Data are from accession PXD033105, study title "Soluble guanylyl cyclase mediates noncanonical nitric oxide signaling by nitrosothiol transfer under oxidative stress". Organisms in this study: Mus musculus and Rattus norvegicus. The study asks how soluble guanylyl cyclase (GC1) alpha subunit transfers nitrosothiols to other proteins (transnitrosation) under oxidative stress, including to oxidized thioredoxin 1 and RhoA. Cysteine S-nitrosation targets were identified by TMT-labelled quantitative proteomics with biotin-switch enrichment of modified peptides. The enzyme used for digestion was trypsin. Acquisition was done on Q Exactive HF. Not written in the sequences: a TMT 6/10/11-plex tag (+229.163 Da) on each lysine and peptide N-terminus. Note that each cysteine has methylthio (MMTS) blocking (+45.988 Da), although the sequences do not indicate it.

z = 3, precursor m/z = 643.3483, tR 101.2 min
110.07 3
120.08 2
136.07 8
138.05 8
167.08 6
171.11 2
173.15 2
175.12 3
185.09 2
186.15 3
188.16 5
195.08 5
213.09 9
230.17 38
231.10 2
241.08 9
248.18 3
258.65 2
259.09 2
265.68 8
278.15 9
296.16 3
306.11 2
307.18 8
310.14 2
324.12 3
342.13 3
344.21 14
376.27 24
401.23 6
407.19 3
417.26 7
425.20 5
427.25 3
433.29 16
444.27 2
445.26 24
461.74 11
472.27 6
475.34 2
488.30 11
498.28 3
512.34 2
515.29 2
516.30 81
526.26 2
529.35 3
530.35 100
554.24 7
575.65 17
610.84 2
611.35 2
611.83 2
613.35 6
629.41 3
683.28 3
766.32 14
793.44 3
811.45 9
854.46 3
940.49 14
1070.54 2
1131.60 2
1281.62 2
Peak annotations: 213.09 internal-TE-H2O | 230.17 intact tag | 231.10 internal-TE | 241.08 internal-EE-H2O | 259.09 internal-EE | 265.68 y3++ | 278.15 internal-PPT-H2O | 296.16 internal-PPT | 344.21 b1 | 376.27 y1 | 417.26 a2 | 425.20 internal-PPTE | 427.25 b2-H2O | 433.29 y2 | 445.26 b2 | 488.30 a3 | 498.28 b3-H2O | 512.34 y3-H2O | 516.30 b3 | 530.35 y3 | 554.24 internal-PPTEE | 613.35 b4 | 629.41 y4 | 683.28 internal-PPTEEE | 793.44 b6-H2O | 811.45 b6 | 940.49 b7 | 1281.62 b10-H2O
Sequence: NTAPPTEEETVPGK
Certainty: 0.99
Modified residues: only the fixed ones
Monoisotopic mass: 1927.0304 Da
Bonds covered: 10 of 13
Precursor neutral mass: 1927.023 Da
Order taken from the database: P5-T6, E8-T10